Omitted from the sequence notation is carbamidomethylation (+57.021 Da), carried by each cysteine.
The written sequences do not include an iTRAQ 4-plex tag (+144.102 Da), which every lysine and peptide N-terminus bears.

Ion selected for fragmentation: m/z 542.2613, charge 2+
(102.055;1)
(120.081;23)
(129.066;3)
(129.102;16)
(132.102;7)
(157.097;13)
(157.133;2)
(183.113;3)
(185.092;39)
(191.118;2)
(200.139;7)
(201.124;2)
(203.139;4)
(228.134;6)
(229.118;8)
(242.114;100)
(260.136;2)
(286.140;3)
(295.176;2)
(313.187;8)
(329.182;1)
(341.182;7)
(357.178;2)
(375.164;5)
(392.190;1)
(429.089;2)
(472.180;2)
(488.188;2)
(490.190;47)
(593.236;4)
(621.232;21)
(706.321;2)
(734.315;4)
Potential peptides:
1. DDDMLFAL | 0.99
Theoretical neutral mass: 1082.5076 Da
Mass error: +0.4 ppm
Taxon: Homo sapiens
Assigned peaks: 132.102 y1; 203.139 y2; 260.136 b1; 375.164 b2; 490.190 b3; 621.232 b4; 734.315 b5; 472.180 b3-H2O; 593.236 a4; 706.321 a5; 120.081 imm(F)

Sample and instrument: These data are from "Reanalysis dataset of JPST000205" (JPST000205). Origin (species): Homo sapiens. Proteins were proteolysed with trypsin. Analysis was carried out on LTQ Orbitrap Velos.